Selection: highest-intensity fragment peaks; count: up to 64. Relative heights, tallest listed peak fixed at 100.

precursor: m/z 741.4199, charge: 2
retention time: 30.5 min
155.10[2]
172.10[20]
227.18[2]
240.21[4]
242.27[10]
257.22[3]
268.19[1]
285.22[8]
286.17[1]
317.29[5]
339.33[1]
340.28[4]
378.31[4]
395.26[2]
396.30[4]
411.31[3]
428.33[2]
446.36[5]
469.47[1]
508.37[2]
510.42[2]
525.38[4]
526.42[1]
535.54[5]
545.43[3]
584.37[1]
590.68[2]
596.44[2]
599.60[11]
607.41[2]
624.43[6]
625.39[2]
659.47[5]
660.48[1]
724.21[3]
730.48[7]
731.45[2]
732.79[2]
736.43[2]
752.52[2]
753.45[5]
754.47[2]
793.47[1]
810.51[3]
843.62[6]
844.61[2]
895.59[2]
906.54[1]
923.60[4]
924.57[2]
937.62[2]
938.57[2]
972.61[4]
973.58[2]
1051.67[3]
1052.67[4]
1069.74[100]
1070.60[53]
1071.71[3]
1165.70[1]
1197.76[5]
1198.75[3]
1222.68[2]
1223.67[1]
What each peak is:
317.29 y3
446.36 y4
545.43 y5
659.47 y6
730.48 y7
843.62 y8
972.61 y9
1069.74 y10
535.54 y10++
1197.76 y11
599.60 y11++
172.10 b2
285.22 b3
752.52 b7
937.62 b9
1165.70 b11
1222.68 b12
242.27 y2-H2O
1051.67 y10-H2O
1052.67 y10-NH3
155.10 b2-NH3
396.30 b4-NH3
257.22 a3
660.48 y6 iso1
731.45 y7 iso1
844.61 y8 iso1
973.58 y9 iso1
1070.60 y10 iso1
1198.75 y11 iso1
1223.67 b12 iso1
Possible peptides:
* GNLKPEIANVEGLK (prob. 0.99)
Calculated mass: 1480.8249 Da
Precursor error: +0.2 ppm
Explained intensity: 78%
Observed mass: 1480.825 Da

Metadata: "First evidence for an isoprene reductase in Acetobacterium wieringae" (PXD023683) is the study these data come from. Sample conditions: organism: enrichment culture (Acetobacterium wieringae and Comamonas sp.); material: cells; medium: H2/bicarbonate minimal medium; treatment: isoprene; time: 10 days. Enzyme used for proteolysis: trypsin. Measured on Orbitrap Fusion Lumos (HCD). Expect fragment mass errors of up to 0.5 m/z.